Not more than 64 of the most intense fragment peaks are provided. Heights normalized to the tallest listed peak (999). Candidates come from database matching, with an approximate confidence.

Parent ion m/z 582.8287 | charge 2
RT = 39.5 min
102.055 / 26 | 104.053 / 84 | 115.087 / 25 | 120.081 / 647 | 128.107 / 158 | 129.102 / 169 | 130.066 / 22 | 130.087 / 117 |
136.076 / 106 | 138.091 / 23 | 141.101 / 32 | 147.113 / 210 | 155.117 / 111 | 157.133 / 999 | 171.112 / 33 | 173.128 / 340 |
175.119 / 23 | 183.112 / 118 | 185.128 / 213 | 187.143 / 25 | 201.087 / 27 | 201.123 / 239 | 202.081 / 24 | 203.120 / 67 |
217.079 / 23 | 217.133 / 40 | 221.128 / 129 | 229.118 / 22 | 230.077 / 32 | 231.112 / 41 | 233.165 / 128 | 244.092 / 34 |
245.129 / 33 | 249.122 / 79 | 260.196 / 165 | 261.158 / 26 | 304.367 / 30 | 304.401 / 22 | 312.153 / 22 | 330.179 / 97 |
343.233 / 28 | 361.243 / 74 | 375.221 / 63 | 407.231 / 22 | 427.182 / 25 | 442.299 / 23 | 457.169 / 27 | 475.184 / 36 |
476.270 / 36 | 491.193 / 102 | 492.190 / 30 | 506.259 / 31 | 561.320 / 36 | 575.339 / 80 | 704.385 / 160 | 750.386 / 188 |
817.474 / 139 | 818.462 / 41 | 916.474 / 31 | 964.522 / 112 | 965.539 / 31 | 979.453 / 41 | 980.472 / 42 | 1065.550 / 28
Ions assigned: 102.06 is Imm-E | 120.08 is Imm-F | 129.10 is y1-H2O | 130.09 is y1-NH3 | 147.11 is y1 | 173.13 is a2 | 183.11 is b2-H2O | 201.12 is b2 | 217.08 is DT internal | 221.13 is TF-CO internal | 229.12 is EV internal | 231.11 is TF-H2O internal | 233.17 is FL-CO internal | 249.12 is TF internal | 260.20 is y2 | 261.16 is FL internal | 330.18 is b3-H2O | 343.23 is y3-H2O | 361.24 is y3 | 476.27 is y4 | 575.34 is y5 | 704.39 is y6
Candidates:
1. VTFLEVDTLK (prob. 99%)
Modifications: none
Source protein: Uncharacterized protein (PCOR1329_LOCUS57046, A0ABN9VDH7)
Protein positions: 152-161
Residues the ladder does not order: V1-T2, F3-L4

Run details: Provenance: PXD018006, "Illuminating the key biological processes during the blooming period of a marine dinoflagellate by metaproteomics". Sample: Prorocentrum donghaiense. Digestion enzyme: trypsin. The fragmentation method was HCD, and the measurements were made on Q Exactive HF.